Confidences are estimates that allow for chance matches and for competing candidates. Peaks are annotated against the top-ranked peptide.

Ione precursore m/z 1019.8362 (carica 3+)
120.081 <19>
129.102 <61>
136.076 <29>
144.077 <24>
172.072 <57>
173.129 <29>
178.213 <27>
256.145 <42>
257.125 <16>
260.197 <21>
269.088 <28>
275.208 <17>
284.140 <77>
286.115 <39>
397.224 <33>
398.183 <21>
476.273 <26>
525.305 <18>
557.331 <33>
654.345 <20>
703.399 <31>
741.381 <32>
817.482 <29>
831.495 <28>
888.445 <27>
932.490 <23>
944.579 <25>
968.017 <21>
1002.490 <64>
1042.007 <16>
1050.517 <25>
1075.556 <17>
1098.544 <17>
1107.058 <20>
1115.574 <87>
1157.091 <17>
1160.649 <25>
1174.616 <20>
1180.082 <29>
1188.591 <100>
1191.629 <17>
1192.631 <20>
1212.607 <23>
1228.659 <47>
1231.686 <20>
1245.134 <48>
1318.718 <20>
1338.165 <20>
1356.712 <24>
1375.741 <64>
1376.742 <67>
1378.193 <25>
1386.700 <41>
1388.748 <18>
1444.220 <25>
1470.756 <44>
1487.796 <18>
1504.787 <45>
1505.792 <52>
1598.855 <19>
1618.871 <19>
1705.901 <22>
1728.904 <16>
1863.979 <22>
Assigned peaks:
ion	m/z
y2 +KK	275.208
y4 +SY	525.305
y5 +E	654.345
y6 +S	741.381
y7 +F	888.445
y8 +N	1002.490
y9 +L	1115.574
y10 +I	1228.659
y11 +Q	1356.712
y12 +N	1470.756
y13 +K	1598.855
y17++	1050.517
y18++ +L	1107.058
y19++ +Y	1188.591
y20++ +I	1245.134
y21++ +W	1338.165
y22++ +P	1386.700
y23++ +N[Deamidated]	1444.220
y1-H2O	129.102
y9-NH3	1098.544
y17-NH3++	1042.007
y19-NH3++	1180.082
y22-NH3++	1378.193
internal PWI	397.224
imm. F	120.081
imm. Y	136.076
Matches:
* [Acetyl]-QN[Deamidated]PWIYLNEEEKNQILNFSESYKK | 0.80
* [Acetyl]-Q[Deamidated]NPWIYLNEEEKNQILNFSESYKK | 0.10
* [Acetyl]-QNPWIYLNEEEKNQILNFSESYKK as its M+1 isotope | 0.10
Observed mass: 3056.487 Da

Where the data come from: The analysed material came from Borreliella burgdorferi. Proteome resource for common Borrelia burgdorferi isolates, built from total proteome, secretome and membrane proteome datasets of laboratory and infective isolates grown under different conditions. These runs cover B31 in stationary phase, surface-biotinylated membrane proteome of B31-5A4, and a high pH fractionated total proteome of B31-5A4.